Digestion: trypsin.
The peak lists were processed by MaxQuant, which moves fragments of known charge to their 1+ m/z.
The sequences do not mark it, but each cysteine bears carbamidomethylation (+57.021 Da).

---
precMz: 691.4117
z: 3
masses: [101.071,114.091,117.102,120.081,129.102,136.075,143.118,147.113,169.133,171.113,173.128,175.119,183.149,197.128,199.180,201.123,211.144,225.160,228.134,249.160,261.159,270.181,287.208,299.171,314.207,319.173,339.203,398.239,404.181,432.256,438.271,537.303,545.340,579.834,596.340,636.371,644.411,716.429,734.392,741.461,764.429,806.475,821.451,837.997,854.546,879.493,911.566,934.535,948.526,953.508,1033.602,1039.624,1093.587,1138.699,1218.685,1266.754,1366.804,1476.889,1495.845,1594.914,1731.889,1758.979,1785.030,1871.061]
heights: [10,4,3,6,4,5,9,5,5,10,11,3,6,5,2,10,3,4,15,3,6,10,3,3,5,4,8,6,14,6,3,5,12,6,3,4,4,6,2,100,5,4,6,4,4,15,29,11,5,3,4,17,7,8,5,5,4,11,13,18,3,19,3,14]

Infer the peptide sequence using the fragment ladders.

The precursor ion at m/z 691.4117 carries charge 3+, so its neutral mass is 2071.213 Da.

Stepping through the y ions from the C-terminus, beginning from water plus a proton (19.018):
y1 175.119: +156.101 = R
y3 319.173: +144.054 = a gap that fits G + S (order open)
y4 432.256: +113.083 = L/I
y5 545.340: +113.084 = L/I
y6 644.411: +99.071 = V
y7 741.461: +97.050 = P
y8 854.546: +113.085 = L/I
y9 911.566: +57.020 = G
y10 1039.624: +128.058 = Q
y11 1138.699: +99.075 = V
y12 1266.754: +128.055 = Q
y14 1476.889: +210.135 = a gap that fits L/I + P (order open)
What remains between the final y ion and the whole peptide (MH+)? 595.33 = a gap, not read here

b-ion ladder, read starting at the N-terminus, from a single proton (1.007):
b2 171.113: +170.106 = a gap that fits A + V, or G + L/I (order open)
b3 270.181: +99.068 = V
b4 398.239: +128.058 = Q
b6 596.340: +198.101 = a gap that fits P + T (order open)
b8 806.475: +210.135 = a gap that fits L/I + P (order open)
b9 934.535: +128.060 = Q
b10 1033.602: +99.067 = V
b12 1218.685: +185.083 = a gap that fits A + N, or G + Q (order open)

These steps get as far as [170.106 Da]VQ[198.101 Da][210.135 Da]QVQGLPVLL[144.054 Da]R, leaving the gaps open. Each L may be isoleucine.

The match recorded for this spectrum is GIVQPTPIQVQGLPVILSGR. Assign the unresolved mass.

- GI: calculated 170.106, observed 170.106
- PT: calculated 198.100, observed 198.101
- PI: calculated 210.137, observed 210.135
- SG: calculated 144.053, observed 144.054
Total: 2071.215 Da calculated, 2071.213 Da from the precursor.

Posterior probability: 99%
Assigned peaks: imm Q at 101.071; a2 at 143.118; int(PV-CO) at 169.133; b2 at 171.113; int(LS-CO) at 173.128; y1 at 175.119; int(PI-CO) at 183.149; int(PV) at 197.128; int(LS) at 201.123; int(PI) at 211.144; int(VQ) at 228.134; b3 at 270.181; int(QGL) at 299.171; int(ILS) at 314.207; y3 at 319.173; int(PIQ) at 339.203; b4 at 398.239; y4 at 432.256; int(IVQP) at 438.271; int(PTPIQ) at 537.303; y5 at 545.340; b6 at 596.340; int(PTPIQV) at 636.371; y6 at 644.411; y7 at 741.461; b8 at 806.475; y16++ at 837.997; y8 at 854.546; y9 at 911.566; b9 at 934.535; b10 at 1033.602; y10 at 1039.624; y11 at 1138.699; b12 at 1218.685; y12 at 1266.754; y14 at 1476.889; y17-H2O at 1785.030